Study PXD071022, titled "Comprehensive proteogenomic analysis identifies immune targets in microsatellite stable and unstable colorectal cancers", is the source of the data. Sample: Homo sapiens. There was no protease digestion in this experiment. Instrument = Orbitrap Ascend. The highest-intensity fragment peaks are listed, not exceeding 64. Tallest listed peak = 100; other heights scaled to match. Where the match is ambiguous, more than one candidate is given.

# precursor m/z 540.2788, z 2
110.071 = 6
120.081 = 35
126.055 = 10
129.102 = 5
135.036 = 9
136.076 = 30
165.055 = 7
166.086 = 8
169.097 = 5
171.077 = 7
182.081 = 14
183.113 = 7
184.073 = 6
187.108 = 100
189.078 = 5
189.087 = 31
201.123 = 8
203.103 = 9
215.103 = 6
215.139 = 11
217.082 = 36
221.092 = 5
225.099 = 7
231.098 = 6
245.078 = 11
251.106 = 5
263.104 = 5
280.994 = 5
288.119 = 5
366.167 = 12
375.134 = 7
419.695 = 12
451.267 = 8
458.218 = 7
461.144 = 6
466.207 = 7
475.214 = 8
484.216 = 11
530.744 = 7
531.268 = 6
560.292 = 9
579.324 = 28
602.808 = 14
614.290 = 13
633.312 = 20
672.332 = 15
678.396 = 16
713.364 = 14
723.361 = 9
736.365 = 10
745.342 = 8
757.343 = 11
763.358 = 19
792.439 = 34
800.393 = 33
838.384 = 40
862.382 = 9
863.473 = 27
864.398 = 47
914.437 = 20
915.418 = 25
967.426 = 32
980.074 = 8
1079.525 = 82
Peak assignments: 182.081: y(1) +Y, 451.267: y(3) +RL, 579.324: y(4) +Q, 678.396: y(5) +V, 792.439: y(6) +N, 863.473: y(7) +A, 217.082: b(2) +SE, 288.119: b(3) +A, 189.087: a(2), 531.268: precursor-H2O++, 136.076: Y immonium
Candidate: SEANVQRLY
Est. probability: 0.99
Modified residues: none
Calculated mass: 1078.5407 Da
Matched intensity: 23%
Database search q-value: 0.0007
Measured neutral mass: 1078.543 Da